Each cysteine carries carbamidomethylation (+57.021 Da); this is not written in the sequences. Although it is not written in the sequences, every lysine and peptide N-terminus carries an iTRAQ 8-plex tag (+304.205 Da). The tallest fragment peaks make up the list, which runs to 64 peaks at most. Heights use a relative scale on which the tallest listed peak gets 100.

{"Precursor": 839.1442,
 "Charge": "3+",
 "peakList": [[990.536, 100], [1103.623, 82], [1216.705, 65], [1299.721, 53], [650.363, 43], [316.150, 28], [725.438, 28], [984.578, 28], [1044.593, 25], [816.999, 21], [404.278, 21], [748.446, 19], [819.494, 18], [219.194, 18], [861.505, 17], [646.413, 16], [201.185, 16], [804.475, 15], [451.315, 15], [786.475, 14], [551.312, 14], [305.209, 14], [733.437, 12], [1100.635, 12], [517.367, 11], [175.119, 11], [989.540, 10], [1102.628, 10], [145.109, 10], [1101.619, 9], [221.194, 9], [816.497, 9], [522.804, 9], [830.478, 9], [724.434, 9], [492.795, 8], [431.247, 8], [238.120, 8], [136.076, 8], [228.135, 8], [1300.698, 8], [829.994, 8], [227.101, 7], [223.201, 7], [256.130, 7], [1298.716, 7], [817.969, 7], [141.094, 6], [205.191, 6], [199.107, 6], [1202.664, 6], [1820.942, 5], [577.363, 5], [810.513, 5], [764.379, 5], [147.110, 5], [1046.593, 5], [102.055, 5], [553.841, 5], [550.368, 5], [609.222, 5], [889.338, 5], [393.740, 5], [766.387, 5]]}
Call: VLESAGEIIPTGPGAAKPEA (99%)
Modified residues: only the fixed ones
Precursor error: -1.9 ppm
Share of listed intensity explained: 64%
Backbone bonds with an ion: 15 of 19
Source protein: UDP-glucuronate decarboxylase (PHATRDRAFT_41531, B7GEG7)
What each peak is:
102.055  imm E
199.107  internal-PT
227.101  internal-PE
238.120  internal-PTG-H2O
256.130  internal-PTG
316.150  y3
404.278  b1
517.367  b2
522.804  y8²⁺
551.312  y9²⁺
646.413  b3
650.363  y11²⁺
733.437  b4
748.446  y4
786.475  b5-H2O
804.475  b5
819.494  y5
861.505  b6
990.536  b7
1044.593  y8
1100.635  b17²⁺
1101.619  y9
1102.628  y9 iso1
1103.623  b8
1202.664  y10
1216.705  b9
1299.721  y11

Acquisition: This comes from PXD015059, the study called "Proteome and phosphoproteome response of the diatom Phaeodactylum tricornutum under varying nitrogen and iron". The sample was prepared from Phaeodactylum tricornutum. The sample: material: cells. Enzymatic digestion was performed using trypsin. Instrument: LTQ Orbitrap Velos.